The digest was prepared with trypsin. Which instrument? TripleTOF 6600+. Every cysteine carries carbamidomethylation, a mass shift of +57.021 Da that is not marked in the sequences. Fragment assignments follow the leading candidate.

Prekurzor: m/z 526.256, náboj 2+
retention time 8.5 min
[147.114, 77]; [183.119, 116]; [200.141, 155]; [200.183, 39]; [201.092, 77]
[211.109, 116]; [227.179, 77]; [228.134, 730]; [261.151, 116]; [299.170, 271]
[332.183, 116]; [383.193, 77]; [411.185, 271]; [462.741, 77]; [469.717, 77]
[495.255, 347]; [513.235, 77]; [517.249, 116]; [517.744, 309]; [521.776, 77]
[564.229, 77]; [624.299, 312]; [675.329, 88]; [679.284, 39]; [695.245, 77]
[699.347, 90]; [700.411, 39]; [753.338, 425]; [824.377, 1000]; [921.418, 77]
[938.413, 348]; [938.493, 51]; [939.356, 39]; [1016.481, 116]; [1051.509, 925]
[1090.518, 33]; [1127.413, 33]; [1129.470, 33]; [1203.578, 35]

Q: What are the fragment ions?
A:
147.114  y1
261.151  y2
495.255  y4
624.299  y5
753.338  y6
824.377  y7
938.413  y8
469.717  y8(2+)
228.134  b2
299.170  b3
211.109  b2-17
411.185  b4-17
200.141  a2
517.249  parent-18(2+)
517.744  parent-17(2+)
1051.509  parent

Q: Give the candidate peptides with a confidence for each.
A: LNAEEYANK 99%